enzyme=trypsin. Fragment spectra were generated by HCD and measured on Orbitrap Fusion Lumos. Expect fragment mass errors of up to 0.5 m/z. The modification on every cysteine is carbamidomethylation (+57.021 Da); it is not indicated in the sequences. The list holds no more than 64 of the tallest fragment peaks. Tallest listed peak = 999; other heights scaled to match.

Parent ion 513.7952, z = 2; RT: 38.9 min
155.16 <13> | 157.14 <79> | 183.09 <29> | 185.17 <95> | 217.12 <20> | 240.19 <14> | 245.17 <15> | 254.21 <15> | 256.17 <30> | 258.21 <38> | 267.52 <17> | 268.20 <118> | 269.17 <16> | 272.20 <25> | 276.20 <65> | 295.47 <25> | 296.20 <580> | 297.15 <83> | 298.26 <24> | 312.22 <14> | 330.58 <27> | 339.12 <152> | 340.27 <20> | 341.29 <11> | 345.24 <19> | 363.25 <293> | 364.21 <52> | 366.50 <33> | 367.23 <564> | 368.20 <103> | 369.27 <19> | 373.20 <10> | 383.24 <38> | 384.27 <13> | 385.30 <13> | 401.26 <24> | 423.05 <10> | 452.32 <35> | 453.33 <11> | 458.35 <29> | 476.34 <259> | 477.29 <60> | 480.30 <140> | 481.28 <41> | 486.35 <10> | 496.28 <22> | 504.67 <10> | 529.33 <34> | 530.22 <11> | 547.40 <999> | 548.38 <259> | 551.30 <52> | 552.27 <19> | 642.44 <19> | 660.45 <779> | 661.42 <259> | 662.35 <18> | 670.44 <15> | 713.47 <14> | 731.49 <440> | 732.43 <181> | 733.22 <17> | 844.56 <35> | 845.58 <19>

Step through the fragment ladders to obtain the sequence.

The precursor, m/z 513.7952 with charge state 2+, has neutral mass 1025.576 Da.

In the y series, reading runs from the C-terminus and begins at water plus a proton (19.018):
y2 276.20: +257.18 = a gap consistent with A + W, or C(+57.02) + P, or E + K/Q, or R + T
y3 363.25: +87.05 = S
y4 476.34: +113.09 = L/I
y5 547.40: +71.06 = A
y6 660.45: +113.05 = L/I
y7 731.49: +71.04 = A
y8 844.56: +113.07 = L/I
From the last y ion to the intact peptide (MH+): 182.02 = an unassigned stretch

b ions read from the N-terminal end; the starting point is a proton (1.007):
b 183.09: +182.08 = an unassigned stretch
b 296.20: +113.11 = L/I
b 367.23: +71.03 = A
b 480.30: +113.07 = L/I
b 551.30: +71.00 = A

Result: [182.08]LALALS[257.18], incomplete where a mass is shown. L = Leu or Ile.

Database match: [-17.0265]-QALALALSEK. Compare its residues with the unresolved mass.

The gap of 182.08 is [-17.0265]-QA, calculated 182.069.
The gap of 257.18 is EK, calculated 257.138.
The peptide's calculated mass is 1025.576 Da.

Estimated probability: 0.99
Assignments: b2+ = 183.09; y2-H2O+ = 258.21; a3+ = 268.20; y2+ = 276.20; b3+ = 296.20; a4+ = 339.12; y3+ = 363.25; y3+ isotope = 364.21; y7++ = 366.50; b4+ = 367.23; b4+ isotope = 368.20; a5+ = 452.32; y4+ = 476.34; y4+ isotope = 477.29; b5+ = 480.30; b5+ isotope = 481.28; y5-H2O+ = 529.33; y5-H2O+ isotope = 530.22; y5+ = 547.40; y5+ isotope = 548.38; b6+ = 551.30; b6+ isotope = 552.27; y6+ = 660.45; y6+ isotope = 661.42; y7+ = 731.49; y7+ isotope = 732.43; y8+ = 844.56; y8+ isotope = 845.58